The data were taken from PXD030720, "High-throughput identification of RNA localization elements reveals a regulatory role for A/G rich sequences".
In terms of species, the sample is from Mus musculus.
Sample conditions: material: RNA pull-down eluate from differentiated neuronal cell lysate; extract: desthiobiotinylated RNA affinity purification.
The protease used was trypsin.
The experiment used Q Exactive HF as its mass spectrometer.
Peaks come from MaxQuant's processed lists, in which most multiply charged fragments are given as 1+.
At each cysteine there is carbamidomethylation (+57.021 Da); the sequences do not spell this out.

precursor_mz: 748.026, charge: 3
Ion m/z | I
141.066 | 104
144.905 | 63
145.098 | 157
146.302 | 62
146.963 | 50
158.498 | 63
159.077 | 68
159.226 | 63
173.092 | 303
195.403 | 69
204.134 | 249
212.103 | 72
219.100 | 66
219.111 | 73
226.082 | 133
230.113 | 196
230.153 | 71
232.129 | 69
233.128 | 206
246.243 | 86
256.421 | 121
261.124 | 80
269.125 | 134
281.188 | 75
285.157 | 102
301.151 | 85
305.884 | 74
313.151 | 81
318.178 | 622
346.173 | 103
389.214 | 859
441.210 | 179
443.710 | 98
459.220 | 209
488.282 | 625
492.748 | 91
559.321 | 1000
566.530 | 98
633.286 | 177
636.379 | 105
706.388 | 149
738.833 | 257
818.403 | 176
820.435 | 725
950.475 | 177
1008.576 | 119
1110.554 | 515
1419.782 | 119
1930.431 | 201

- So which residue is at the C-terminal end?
  K (lysine).

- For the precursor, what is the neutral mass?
  Computed: 2241.056 Da. Method: (m/z − 1.00728) × 3.

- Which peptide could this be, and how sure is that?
  TAGTQPYVGTDTTENFAVANGK [near certain]

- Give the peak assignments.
  141.066 -> internal-GT-H2O; 145.098 -> a2; 159.077 -> internal-GT; 173.092 -> b2; 204.134 -> y2; 212.103 -> b3-H2O; 219.111 -> internal-FA; 230.113 -> b3; 233.128 -> internal-PY-CO; 261.124 -> internal-PY; 285.157 -> internal-VAN; 301.151 -> y3-NH3; 313.151 -> b4-H2O; 318.178 -> y3; 389.214 -> y4; 441.210 -> b5-H2O; 459.220 -> b5; 488.282 -> y5; 559.321 -> y6; 633.286 -> internal-PYVGTD; 706.388 -> y7; 818.403 -> b8; 820.435 -> y8